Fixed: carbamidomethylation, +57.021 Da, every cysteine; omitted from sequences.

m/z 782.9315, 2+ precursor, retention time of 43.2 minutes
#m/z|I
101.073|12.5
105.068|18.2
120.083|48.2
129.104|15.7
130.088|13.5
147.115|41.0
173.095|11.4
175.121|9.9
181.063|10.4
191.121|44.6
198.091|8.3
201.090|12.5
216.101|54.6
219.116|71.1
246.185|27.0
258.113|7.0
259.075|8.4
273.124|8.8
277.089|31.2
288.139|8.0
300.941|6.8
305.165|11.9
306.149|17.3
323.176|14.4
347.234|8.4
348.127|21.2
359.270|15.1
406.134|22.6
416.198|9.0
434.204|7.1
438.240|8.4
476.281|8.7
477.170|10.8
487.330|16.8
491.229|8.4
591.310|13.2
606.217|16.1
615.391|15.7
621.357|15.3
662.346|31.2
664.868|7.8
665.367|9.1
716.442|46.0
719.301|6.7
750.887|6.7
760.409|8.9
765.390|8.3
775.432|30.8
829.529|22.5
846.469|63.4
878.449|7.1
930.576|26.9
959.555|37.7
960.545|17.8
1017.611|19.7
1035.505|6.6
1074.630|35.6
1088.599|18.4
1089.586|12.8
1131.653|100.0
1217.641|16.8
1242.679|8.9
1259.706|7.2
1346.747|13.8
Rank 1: FASQGGSTLTQQLVK, probability 99%
Molecular formula: C68H113N19O23; Matched intensity: 58%; Observed mass: 1563.848 Da; Peptide ends: one end was not made by the enzyme; Order not shown by the fragments: F1-A2
Peak identities: 147.115 is y1; 246.185 is y2; 359.270 is y3; 487.330 is y4; 615.391 is y5; 716.442 is y6; 829.529 is y7; 930.576 is y8; 1017.611 is y9; 1074.630 is y10; 1131.653 is y11; 1259.706 is y12; 1346.747 is y13; 219.116 is b2; 306.149 is b3; 491.229 is b5; 129.104 is y1-18; 130.088 is y1-17; 1242.679 is y12-17; 621.357 is y12-18(2+); 664.868 is y13-18(2+); 665.367 is y13-17(2+); 288.139 is b3-18; 416.198 is b4-18; 191.121 is a2; 198.091 is SQ-18 internal; 216.101 is SQ internal; 273.124 is SQG internal; 101.073 is imm(Q); 120.083 is imm(F)

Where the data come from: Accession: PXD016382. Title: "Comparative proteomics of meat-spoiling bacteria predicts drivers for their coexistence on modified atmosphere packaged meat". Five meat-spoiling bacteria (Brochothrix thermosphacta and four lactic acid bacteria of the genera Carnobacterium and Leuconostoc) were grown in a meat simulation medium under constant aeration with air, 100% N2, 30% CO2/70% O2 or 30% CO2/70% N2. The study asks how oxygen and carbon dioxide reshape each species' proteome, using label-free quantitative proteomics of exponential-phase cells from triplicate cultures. Experimental condition: material: bacterial cells; medium: meat simulation medium; time: exponential growth phase. Digestion: trypsin. Peptides were fragmented with HCD and the spectra were recorded on Q Exactive HF-X.